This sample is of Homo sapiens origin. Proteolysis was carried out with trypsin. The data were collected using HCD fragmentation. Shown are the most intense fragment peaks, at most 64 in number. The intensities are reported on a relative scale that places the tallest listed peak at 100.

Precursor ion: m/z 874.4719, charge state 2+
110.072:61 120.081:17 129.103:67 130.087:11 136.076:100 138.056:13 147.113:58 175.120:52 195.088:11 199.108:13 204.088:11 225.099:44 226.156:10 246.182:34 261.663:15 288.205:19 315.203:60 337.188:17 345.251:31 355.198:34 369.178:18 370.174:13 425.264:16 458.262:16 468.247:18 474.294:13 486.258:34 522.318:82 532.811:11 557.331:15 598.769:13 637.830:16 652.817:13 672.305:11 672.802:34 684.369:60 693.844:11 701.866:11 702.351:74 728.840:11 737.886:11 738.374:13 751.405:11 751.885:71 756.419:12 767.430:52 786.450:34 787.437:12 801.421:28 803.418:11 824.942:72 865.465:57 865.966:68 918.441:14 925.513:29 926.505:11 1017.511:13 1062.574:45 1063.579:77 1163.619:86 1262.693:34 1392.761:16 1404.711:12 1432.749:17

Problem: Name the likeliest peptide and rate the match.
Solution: VN[Deamidated]GTLVTHSNHLEVVK, 0.99

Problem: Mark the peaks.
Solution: 110.07 [Imm-H], 129.10 [y(1)-H2O], 130.09 [y(1)-NH3], 147.11 [y(1)], 225.10 [int(HS)], 246.18 [y(2)], 345.25 [y(3)], 458.26 [a(5)], 468.25 [b(5)-H2O], 474.29 [y(4)], 486.26 [b(5)], 637.83 [b(12)^2+], 693.84 [b(13)-NH3^2+], 702.35 [b(13)^2+], 751.89 [b(14)^2+], 767.43 [y(14)^2+], 801.42 [b(15)^2+], 824.94 [y(15)^2+], 865.47 [prec-H2O^2+], 865.97 [prec-NH3^2+], 925.51 [y(8)], 1062.57 [y(9)], 1163.62 [y(10)], 1262.69 [y(11)]

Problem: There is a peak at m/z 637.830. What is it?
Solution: m/z 637.830, ion b(12)^2+, the first 12 residues (VNGTLVTHSNHL), charge 2+.

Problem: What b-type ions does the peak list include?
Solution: b5, b12, b13, b14 and b15.